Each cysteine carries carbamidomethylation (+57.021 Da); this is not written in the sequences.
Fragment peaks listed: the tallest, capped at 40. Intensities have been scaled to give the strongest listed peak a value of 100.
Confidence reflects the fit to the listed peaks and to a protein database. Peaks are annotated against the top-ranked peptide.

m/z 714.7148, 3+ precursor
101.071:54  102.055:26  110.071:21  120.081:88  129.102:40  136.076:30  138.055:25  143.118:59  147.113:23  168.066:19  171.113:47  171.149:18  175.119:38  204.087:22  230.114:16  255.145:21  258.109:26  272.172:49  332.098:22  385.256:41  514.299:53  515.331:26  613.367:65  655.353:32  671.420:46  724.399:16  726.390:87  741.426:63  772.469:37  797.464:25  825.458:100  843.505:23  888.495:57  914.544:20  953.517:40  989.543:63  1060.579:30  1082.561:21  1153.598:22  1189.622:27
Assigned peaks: 175.119 = y1 +R, 272.172 = y2 +P, 385.256 = y3 +L, 514.299 = y4 +E, 613.367 = y5 +V, 741.426 = y6 +Q, 888.495 = y7 +F, 989.543 = y8 +T, 1060.579 = y9 +A, 1189.622 = y10 +E, 655.353 = b6, 726.390 = b7 +A, 825.458 = b8 +V, 953.517 = b9 +Q, 1082.561 = b10 +E, 1153.598 = b11 +A, 255.145 = y2-NH3, 724.399 = y6-NH3, 171.149 = a2, 797.464 = a8, 143.118 = internal AV-CO, 171.113 = internal AV, 230.114 = internal QE-CO, 258.109 = internal QE, 101.071 = imm Q, 102.055 = imm E, 120.081 = imm F
Putative peptide: VVNRADAVQEATFQVELPR, 99%
Modifications: none
Error: -0.2 ppm
Share of listed intensity explained: 77%
Order not fixed by the main ion series: V1-D6

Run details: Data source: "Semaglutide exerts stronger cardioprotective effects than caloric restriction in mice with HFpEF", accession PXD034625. Species sampled: Mus musculus. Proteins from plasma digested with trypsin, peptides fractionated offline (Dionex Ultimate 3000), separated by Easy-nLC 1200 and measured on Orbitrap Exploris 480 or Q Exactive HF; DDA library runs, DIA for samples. Recorded for this sample: material: blood plasma. Digestion was done with trypsin. Fragmentation was done with HCD.